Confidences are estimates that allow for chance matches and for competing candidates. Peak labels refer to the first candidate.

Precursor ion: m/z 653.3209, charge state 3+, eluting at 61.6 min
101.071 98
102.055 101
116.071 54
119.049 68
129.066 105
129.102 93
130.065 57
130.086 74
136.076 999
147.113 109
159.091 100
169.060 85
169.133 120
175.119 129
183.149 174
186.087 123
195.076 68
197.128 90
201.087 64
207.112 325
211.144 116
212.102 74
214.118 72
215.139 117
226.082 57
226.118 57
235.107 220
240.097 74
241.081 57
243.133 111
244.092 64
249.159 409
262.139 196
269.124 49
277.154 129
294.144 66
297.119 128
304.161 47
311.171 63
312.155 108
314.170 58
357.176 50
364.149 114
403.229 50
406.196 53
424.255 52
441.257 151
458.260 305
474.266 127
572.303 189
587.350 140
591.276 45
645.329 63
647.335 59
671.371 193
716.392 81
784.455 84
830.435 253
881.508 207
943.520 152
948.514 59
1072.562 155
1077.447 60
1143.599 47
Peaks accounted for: y1 +K at 147.113 | y2 +D at 262.139 | y4 +PV at 458.260 | y5 +N at 572.303 | y6 +V at 671.371 | y7 +L at 784.455 | y8 +P at 881.508 | y8^2+ at 441.257 | b2 +YI at 277.154 | b3 +E at 406.196 | b5 +GQ at 591.276 | b9 at 1077.447 | y1-H2O at 129.102 | y1-NH3 at 130.086 | a2 at 249.159 | int(PV-CO) at 169.133 | int(PL-CO) at 183.149 | int(GQ) at 186.087 | int(PV) at 197.128 | int(PL) at 211.144 | int(NP) at 212.102 | int(VN) at 214.118 | int(IE-CO) at 215.139 | int(EN-H2O) at 226.082 | int(IE) at 243.133 | int(EN) at 244.092 | int(VNP) at 311.171 | int(PVD) at 312.155 | int(PLVN) at 424.255 | immonium Q at 101.071 | immonium E at 102.055 | immonium Y at 136.076
Leading candidate: YIEGQQENDPLVNPVDK (prob. 99%)
Modified residues: none; Chemical formula: C85H132N22O31; Calculated mass: 1956.9429 Da; Precursor mass error: -1.0 ppm; Share of listed intensity explained: 60%; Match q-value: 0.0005; From protein: Guanine nucleotide-binding protein subunit gamma (bma-gpc-2, A0A0J9XTI0); Location: 34-50; Protein's organism: Brugia malayi; Neutral mass: 1956.941 Da; Order not shown by the fragments: Y1-I2, G4-Q5, Q6-D9, P14-V15
Probable co-eluting peptide: YAELNELAVER (2+, m/z 653.83): y1 at 175.119 | b2 at 235.107 | y2 at 304.161 | b3 at 364.149 | y3 at 403.229 | y4 at 474.266 | y5 at 587.350 | y6 at 716.392 | y7 at 830.435 | y8 at 943.520 | y9 at 1072.562 | y10 at 1143.599

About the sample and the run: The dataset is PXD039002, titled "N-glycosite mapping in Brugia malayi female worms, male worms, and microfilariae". Species: Brugia malayi. Protein digestion was performed with trypsin. The peptide ions were fragmented by HCD; the mass spectrometer was Q Exactive.